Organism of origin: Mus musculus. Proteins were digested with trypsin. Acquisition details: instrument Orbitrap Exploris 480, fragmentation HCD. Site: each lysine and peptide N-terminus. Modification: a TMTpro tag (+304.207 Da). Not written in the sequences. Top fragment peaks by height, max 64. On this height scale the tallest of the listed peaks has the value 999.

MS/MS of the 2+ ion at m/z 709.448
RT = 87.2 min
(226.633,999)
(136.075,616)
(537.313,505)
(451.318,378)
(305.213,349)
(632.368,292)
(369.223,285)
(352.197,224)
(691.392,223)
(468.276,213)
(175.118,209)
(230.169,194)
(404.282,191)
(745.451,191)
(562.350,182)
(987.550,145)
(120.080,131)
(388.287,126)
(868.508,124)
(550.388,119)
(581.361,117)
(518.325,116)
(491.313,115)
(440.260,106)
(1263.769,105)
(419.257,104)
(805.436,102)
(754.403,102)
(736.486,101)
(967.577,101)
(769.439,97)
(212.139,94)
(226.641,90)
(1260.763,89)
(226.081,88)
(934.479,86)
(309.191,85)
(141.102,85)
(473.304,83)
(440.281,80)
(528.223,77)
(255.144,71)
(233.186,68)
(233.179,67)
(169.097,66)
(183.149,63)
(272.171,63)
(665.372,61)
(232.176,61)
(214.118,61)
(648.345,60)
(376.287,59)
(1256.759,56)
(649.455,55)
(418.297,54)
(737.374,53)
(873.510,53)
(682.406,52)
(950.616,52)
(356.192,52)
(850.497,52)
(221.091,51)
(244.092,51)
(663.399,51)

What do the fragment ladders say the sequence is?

A neutral mass of 1416.881 Da follows from the precursor at m/z 709.448 with charge 2+.

Start at 19.018 (water plus a proton) and follow the y series from the C-terminus:
y1 451.318: +432.300 = K(+304.21)
y2 550.388: +99.070 = V
y3 649.455: +99.067 = V
y4 736.486: +87.031 = S
y6 950.616: +214.130 = possibly L/I + T
Step from the last y ion to MH+: 467.27 = Y with the terminal +304.21

b ladder, starting at 1.007 for a proton, read from the N-terminus:
b1 468.276: +467.269 = Y with the terminal +304.21
b2 581.361: +113.085 = L/I
b3 682.406: +101.045 = T
b4 769.439: +87.033 = S
b5 868.508: +99.069 = V
b6 967.577: +99.069 = V
Last b ion to MH+ minus water: 432.30 = K(+304.21)

The peptide assignment is YLTSVVK, for which the calculated mass is 1416.884 Da. Note that the steps do not separate L from I.

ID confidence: firm
Peak identities: [(451.318, "y1"), (550.388, "y2"), (649.455, "y3"), (736.486, "y4"), (950.616, "y6"), (468.276, "b1"), (581.361, "b2"), (682.406, "b3"), (769.439, "b4"), (868.508, "b5"), (967.577, "b6"), (850.497, "b5-H2O"), (440.281, "a1"), (136.075, "imm Y"), (305.213, "tag ion")]